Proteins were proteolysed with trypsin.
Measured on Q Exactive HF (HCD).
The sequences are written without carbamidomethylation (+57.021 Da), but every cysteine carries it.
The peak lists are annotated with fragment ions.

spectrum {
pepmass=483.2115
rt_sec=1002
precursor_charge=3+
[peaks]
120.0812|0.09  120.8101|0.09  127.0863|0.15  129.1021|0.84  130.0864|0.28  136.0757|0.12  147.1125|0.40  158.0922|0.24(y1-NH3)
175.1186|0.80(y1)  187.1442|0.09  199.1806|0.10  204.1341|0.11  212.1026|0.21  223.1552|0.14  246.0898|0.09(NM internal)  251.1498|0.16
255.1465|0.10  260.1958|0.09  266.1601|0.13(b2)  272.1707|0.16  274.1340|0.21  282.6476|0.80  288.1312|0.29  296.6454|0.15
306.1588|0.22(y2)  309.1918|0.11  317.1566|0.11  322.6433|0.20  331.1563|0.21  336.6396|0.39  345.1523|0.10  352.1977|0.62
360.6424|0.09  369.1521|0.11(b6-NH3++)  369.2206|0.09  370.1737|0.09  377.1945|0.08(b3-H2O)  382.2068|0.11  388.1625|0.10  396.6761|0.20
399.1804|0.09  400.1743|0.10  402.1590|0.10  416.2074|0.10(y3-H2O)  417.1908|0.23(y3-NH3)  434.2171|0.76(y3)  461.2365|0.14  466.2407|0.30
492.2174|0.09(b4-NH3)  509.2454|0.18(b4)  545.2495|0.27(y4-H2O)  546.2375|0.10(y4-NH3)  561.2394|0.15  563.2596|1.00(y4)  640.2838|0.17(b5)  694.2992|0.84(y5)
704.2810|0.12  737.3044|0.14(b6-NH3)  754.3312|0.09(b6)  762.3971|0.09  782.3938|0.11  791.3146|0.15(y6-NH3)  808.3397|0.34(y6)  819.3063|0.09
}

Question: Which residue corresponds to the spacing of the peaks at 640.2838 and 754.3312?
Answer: A residue mass of 114.0429, that of asparagine (N), matches the observed gap of 114.0474.

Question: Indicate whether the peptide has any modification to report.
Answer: Nope.

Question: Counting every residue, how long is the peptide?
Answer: It contains 11 residues.

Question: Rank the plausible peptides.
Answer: HKENMNMEQMR 0.99

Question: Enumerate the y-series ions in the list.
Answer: y1, y2, y3, y4, y5 and y6.

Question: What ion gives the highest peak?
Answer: The peak at m/z 563.2596 is the ion y4, which here means the last 4 residues (EQMR), charge 1+.